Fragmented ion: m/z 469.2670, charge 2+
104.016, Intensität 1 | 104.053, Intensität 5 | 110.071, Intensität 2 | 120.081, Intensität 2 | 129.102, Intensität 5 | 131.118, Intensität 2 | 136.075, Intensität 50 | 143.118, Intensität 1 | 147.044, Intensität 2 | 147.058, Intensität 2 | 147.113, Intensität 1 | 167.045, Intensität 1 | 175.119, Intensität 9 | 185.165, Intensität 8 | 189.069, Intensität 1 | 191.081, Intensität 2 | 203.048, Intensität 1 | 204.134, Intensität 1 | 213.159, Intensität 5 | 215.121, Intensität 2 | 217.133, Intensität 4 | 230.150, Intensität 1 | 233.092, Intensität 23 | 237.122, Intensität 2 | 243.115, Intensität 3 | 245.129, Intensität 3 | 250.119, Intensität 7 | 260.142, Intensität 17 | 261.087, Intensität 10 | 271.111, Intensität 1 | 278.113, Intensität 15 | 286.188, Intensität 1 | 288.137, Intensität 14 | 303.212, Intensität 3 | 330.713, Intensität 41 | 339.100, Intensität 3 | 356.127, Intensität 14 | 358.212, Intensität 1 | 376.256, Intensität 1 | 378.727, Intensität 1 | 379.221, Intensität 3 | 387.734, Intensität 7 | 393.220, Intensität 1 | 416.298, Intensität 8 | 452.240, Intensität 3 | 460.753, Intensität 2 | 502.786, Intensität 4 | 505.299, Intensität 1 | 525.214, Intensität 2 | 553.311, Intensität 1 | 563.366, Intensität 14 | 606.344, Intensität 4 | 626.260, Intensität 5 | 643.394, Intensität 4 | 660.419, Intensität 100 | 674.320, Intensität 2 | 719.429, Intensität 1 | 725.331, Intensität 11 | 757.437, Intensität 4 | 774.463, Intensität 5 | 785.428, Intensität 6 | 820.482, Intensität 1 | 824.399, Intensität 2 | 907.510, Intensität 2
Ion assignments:
175.119	y1+ +R
303.212	y2+ +K
416.298	y3+ +L
563.366	y4+ +F
660.419	y5+ +P
330.713	y5++
774.463	y6+ +N
387.734	y6++
278.113	b2+ +YN
286.188	y2-NH3+
643.394	y5-NH3+
757.437	y6-NH3+
379.221	y6-NH3++
261.087	b2-NH3+
250.119	a2+
460.753	prec-NH3++
217.133	PF-CO internal
245.129	PF internal
358.212	PFL internal
120.081	imm. F
136.075	imm. Y
Assignment: YNPFLKR
Confidence in the match: very high, 99%
Could also be: -
PTMs: none | Precursor mass error: +1.4 ppm | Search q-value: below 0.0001 | Source protein: Large ribosomal subunit protein bL33 (rpmG, B2ULP6) | Position in protein: 43-49 | Organism: Akkermansia muciniphila
Probable co-eluting peptide: MGLTPSTITETKK, 3+, precursor 469.59. Ions: y1+ 147.113, b2+ 189.069, y3+ 376.256, y4+ 505.299, y5+ 606.344, y6+ 719.429, y7+ 820.482, y8+ 907.510

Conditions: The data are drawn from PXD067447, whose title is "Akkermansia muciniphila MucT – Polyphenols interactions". Source species: Akkermansia muciniphila ATCC BAA-835. Sample conditions: strain: MucT (ATCC BAA-835); material: cells; medium: basal medium; treatment: vehicle control; time: 21 h. The protein sample was treated with trypsin for digestion. MS instrument: Orbitrap Exploris 480 | fragmentation: HCD.